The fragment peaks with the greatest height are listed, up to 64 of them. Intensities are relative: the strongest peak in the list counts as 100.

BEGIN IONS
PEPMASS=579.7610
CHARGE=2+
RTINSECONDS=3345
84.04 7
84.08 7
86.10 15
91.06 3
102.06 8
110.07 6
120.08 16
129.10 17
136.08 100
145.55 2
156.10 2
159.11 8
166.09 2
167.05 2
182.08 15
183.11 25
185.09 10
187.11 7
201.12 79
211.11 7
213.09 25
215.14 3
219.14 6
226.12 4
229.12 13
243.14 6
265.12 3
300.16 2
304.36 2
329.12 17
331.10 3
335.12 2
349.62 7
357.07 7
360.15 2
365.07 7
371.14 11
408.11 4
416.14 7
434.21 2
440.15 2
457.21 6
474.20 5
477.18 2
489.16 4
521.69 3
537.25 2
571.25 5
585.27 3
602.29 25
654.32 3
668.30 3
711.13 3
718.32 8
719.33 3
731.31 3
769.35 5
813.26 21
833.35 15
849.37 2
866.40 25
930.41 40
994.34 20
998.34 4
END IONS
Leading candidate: EVPDFNKM(ox)Y - secure, 99%
Mods: oxidation on M8
Chemical formula: C52H75N11O17S
Monoisotopic mass: 1157.5063 Da
Explained intensity: 66%
Cleavages seen: 7 of 8
Organism: Homo sapiens
Precursor neutral mass: 1157.507 Da
Peak annotations: imm E-18 = 84.04, imm K-17 = 84.08, a(1) = 102.06, imm F = 120.08, imm Y = 136.08, y(1) = 182.08, PD-28 internal = 185.09, a(2) = 201.12, b(2)-18 = 211.11, PD internal = 213.09, b(2) = 229.12, NK internal = 243.14, y(2)-64 = 265.12, y(2) = 329.12, PDF internal = 360.15, y(3) = 457.21, PDFN internal = 474.20, FNKM(ox) internal = 537.25, y(4) = 571.25, PDFNK internal = 602.29, y(5)-64 = 654.32, y(5) = 718.32, y(6)-64 = 769.35, y(6) = 833.35, y(7)-64 = 866.40, y(7) = 930.41

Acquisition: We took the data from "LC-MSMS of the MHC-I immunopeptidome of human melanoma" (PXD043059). The sample was taken from Homo sapiens. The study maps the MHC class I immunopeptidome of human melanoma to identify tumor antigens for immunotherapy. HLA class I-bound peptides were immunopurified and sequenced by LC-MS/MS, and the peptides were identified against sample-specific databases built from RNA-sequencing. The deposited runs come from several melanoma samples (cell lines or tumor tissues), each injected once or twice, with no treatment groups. Sample conditions: extract: MHC class I immunoprecipitated peptides. The peptides went into the measurement without being digested by a protease. Acquired on orbitrap.